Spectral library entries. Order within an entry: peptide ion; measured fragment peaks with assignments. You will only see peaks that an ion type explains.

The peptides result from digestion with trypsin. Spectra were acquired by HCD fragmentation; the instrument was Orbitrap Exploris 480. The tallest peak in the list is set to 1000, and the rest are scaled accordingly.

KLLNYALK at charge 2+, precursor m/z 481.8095
(129.103,1000) y1-H2O
(721.427,680) y6
(834.513,557) y7
(147.114,320) y1
(473.295,290) parent-NH3(2+)
(130.087,188) y1-NH3
(462.237,169) int(LNYA)
(608.344,140) y5
(703.413,106) b6
(260.200,103) y2
(632.384,103) b5
(136.077,102) imm. Y
(686.390,101) b6-NH3
(816.497,99) b7
(349.154,79) int(NYA)
(101.108,77) a1
(242.189,72) b2
(494.300,71) y4
(331.237,66) y3
(615.354,59) b5-NH3
(224.177,50) b2-H2O
(452.291,49) b4-NH3
(225.162,43) b2-NH3
(391.199,37) int(LNY)
(504.285,34) int(LLNY)
(788.508,34) a7
Confidence: firm

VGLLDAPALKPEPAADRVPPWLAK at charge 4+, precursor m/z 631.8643
(752.760,1000) y21(3+)+i
(714.732,806) y20(3+)
(773.926,798) y14(2+)
(652.711,675) y18(3+)
(752.429,598) y21(3+)
(676.391,527) y19(3+)
(979.064,522) y18(2+)+i
(129.103,474) a2
(978.564,397) y18(2+)
(270.182,374) b3
(660.878,286) y12(2+)
(147.114,263) y1
(837.973,251) y15(2+)
(218.152,245) y2
(157.098,198) b2
(790.465,184) y22(3+)+i
(895.020,159) y16(2+)+i
(169.098,143) int(AP)
(282.183,139) int(PAL)
(1071.595,124) y20(2+)
(711.420,122) y6
(1546.847,119) y14
(930.537,118) y17(2+)+i
(410.278,117) int(PALK)
(242.188,109) a3
(355.163,105) int(DAPA)
(894.514,103) y16(2+)
(229.121,100) int(LD)
(790.126,93) y22(3+)
(130.087,86) y1-NH3
(930.040,84) y17(2+)
(483.798,80) y8(2+)
(849.464,76) b17-NH3(2+)
Confidence: firm